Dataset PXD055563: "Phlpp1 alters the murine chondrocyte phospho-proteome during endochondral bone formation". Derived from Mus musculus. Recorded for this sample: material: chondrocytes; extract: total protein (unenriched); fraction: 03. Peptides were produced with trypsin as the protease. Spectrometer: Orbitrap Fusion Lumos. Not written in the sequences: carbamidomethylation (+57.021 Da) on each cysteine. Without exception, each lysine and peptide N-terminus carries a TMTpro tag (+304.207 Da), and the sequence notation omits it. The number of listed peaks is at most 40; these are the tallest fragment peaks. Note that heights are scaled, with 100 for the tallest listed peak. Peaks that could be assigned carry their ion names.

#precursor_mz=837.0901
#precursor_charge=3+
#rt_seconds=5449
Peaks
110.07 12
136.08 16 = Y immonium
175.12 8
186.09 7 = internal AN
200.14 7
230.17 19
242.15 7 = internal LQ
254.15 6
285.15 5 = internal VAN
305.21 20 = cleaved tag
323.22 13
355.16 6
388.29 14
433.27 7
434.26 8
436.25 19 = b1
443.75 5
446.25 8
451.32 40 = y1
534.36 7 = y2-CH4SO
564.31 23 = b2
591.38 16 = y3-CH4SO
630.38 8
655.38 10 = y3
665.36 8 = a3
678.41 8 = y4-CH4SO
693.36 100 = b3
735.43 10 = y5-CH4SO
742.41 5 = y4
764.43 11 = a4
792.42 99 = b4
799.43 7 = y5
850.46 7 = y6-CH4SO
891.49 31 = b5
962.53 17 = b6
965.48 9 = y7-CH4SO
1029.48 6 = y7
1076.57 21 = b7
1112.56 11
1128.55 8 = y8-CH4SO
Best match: MQEVVANLQYDDGSGM[+15.9949]K
ID confidence: confident
Modified residues: oxidation on M16
Theoretical neutral mass: 2508.2486 Da
Precursor mass error: -0.0 ppm
Intensity explained: 80%
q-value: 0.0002
Protein: DNA damage-binding protein 1 (Ddb1, Q3U1J4)
Position in protein: 1105-1121
Precursor neutral mass: 2508.248 Da
Residues whose order the peaks leave open: L8-Y10, G15-M16